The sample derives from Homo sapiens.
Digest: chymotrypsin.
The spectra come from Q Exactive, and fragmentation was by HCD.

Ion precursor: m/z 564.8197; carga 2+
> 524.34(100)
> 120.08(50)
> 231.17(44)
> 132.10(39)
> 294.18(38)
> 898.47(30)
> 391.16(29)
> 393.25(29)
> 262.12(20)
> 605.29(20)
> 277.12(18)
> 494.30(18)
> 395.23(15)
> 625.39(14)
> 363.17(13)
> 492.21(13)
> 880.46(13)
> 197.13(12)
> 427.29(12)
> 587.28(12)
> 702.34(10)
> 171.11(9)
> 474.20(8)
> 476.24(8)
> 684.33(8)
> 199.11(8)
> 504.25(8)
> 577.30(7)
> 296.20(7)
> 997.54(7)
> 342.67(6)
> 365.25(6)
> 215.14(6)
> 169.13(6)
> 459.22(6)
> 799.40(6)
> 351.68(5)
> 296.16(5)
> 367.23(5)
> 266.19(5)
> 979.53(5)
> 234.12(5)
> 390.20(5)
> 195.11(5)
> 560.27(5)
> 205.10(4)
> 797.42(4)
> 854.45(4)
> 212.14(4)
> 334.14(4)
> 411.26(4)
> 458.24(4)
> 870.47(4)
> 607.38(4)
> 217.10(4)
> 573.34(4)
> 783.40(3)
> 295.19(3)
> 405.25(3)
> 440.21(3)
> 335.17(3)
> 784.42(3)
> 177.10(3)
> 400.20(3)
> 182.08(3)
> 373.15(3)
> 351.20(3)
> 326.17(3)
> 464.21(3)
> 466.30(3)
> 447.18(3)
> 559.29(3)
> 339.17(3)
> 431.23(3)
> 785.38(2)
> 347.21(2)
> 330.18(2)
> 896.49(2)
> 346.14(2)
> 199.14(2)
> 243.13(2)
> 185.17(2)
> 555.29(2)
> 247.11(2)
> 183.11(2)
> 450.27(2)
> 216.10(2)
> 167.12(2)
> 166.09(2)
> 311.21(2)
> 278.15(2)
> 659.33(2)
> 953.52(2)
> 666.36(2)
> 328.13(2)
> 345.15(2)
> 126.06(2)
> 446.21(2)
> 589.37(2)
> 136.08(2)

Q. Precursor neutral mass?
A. From (m/z − 1.00728) × 2 we get 1127.625 Da.

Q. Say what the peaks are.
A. y1 at 132.10, y2 at 231.17, y4 at 427.29, y5 at 524.34, y6 at 625.39, b3 at 262.12, b4 at 391.16, b5 at 504.25, b6 at 605.29, b7 at 702.34, b8 at 799.40, b9 at 898.47, b10 at 997.54, y6-H2O at 607.38, b4-H2O at 373.15, b6-H2O at 587.28, b7-H2O at 684.33, b9-H2O at 880.46, b10-H2O at 979.53, a3 at 234.12, a4 at 363.17, a6 at 577.30, a9 at 870.47, int PP-CO at 167.12, int PV-CO at 169.13, int TP-CO at 171.11, int GF-CO at 177.10, int PP at 195.11, int PV at 197.13, int TP at 199.11, int VV at 199.14, int GF at 205.10, int IT at 215.14, int EI at 243.13, int FE at 277.12, int TPP-H2O at 278.15, int PPV at 294.18, int TPP at 296.16, int PVV at 296.20, int GFE at 334.14, int FEI at 390.20, int PPVV at 393.25, int TPPV at 395.23, imm(F) at 120.08

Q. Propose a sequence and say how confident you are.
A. GGFEITPPVVL
Match probability: 0.99

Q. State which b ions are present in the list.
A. b3, b4, b5, b6, b7, b8, b9 and b10.

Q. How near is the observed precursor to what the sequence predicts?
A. Theoretical m/z 564.8186; mass error +1.9 ppm.

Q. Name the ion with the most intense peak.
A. The annotation at m/z 524.34 is y5, which stands for the last 5 residues (PPVVL), charge 1+.

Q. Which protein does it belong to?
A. Nucleophosmin (NPM1, P06748), residues 90 to 100.